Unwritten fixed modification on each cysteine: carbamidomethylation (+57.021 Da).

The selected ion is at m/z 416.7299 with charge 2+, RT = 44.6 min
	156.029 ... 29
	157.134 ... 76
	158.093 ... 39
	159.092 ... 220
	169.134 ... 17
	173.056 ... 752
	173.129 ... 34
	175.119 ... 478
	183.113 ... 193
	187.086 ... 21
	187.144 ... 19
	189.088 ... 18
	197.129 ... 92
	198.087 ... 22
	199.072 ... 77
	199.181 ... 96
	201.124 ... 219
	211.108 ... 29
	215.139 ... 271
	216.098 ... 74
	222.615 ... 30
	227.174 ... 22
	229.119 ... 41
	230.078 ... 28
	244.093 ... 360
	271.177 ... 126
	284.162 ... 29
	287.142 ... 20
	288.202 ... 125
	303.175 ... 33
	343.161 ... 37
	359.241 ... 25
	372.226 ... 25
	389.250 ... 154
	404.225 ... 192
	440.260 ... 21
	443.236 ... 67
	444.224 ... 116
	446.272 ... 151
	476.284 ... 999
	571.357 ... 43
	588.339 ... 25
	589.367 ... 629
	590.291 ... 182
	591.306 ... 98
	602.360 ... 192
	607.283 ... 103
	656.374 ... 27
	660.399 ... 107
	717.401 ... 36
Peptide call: DGALSTLR 99%
Modifications: none
Formula: C34H61N11O13
Error: +0.3 ppm
Explained intensity: 70%
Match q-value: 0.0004
Measured neutral mass: 831.445 Da
Order not shown by the fragments: D1-G2
Interpreted peaks: 175.119 y1 | 288.202 y2 | 389.250 y3 | 476.284 y4 | 589.367 y5 | 660.399 y6 | 173.056 b2 | 244.093 b3 | 158.093 y1-NH3 | 271.177 y2-NH3 | 372.226 y3-NH3 | 571.357 y5-H2O | 216.098 a3 | 173.129 LS-CO internal | 183.113 LS-H2O internal | 187.144 TL-CO internal | 189.088 ST internal | 197.129 TL-H2O internal | 201.124 LS internal | 215.139 TL internal

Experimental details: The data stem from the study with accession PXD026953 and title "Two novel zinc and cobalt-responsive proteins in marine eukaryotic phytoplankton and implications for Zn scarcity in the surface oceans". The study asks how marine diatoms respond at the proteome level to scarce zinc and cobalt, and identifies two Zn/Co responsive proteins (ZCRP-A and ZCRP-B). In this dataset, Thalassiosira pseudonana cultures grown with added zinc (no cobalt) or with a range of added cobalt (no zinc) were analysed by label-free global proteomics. Log-phase biomass pooled from duplicate cultures; SDS/HEPES lysis, DTT/iodoacetamide, magnetic bead (SP3-like) cleanup, overnight trypsin digestion; reverse-phase LC-MS/MS on a Q Exactive, technical triplicate injections, spectral counting. The proteins were cleaved with trypsin. The experiment used Q Exactive as its mass spectrometer.